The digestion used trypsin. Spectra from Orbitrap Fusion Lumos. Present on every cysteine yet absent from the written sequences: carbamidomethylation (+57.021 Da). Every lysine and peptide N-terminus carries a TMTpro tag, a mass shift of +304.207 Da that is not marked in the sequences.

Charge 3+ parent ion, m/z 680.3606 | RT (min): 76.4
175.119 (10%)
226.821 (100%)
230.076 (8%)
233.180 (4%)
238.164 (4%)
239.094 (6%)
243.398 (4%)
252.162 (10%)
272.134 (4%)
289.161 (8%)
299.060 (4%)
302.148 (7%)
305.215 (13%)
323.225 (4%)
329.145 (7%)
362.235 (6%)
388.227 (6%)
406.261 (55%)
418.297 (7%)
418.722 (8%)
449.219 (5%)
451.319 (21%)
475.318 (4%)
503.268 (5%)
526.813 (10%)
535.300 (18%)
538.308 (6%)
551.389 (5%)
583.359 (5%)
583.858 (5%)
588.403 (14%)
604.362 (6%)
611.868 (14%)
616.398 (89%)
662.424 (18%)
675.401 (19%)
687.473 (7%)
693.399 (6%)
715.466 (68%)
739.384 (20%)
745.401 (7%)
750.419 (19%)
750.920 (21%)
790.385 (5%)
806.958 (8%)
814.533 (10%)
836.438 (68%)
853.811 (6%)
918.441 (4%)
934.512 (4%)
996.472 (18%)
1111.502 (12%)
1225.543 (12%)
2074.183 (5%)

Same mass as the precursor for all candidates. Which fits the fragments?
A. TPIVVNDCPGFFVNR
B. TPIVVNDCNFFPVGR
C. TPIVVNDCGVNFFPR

Choose A, TPIVVNDCPGFFVNR. The number of matched b and y ions is 14 for A, 10 for B and 10 for C.

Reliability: 0.99
Peak identities:
175.119,y1
230.076,int ND
272.134,y2-NH3
289.161,y2
302.148,int PGF
305.215,cleaved tag
329.145,int VND
388.227,y3
406.261,b1
418.722,y7^2
449.219,int PGFF
475.318,a2
535.300,y4
588.403,a3
616.398,b3
687.473,a4
715.466,b4
739.384,y6
814.533,b5
836.438,y7
996.472,y8
1111.502,y9
1225.543,y10